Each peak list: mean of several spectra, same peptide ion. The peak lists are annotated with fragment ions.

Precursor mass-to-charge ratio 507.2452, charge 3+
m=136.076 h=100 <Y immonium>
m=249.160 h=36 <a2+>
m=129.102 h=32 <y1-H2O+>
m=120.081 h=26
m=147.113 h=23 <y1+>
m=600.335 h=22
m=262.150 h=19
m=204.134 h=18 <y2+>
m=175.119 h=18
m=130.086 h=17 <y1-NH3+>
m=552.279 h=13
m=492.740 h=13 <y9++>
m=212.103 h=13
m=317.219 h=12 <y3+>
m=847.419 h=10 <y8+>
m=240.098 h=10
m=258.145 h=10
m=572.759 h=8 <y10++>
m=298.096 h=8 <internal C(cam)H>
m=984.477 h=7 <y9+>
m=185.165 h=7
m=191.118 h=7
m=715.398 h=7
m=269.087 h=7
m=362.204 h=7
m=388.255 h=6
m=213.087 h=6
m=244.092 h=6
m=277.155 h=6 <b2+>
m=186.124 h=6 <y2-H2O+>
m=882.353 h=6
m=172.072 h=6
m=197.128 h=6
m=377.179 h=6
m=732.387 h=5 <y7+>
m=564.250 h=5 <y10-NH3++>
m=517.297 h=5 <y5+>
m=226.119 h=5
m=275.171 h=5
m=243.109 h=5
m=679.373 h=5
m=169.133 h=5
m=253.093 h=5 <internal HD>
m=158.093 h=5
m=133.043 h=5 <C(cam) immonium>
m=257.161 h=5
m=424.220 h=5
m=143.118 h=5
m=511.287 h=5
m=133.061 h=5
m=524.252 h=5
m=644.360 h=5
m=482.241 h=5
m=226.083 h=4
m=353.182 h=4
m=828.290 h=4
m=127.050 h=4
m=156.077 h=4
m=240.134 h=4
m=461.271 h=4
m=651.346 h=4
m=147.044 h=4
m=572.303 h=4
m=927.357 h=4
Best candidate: YLVC(cam)HDSQAELGK [99%]
PTMs: carbamidomethylation on C4; Molecular formula: C65H102N18O22S; Matched intensity: 50%; Backbone bonds with an ion: 9 of 12; Stretches of unproven order: Y1-L2, S7-Q8, A9-E10

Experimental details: Source species: Escherichia coli. The fragments were produced by HCD.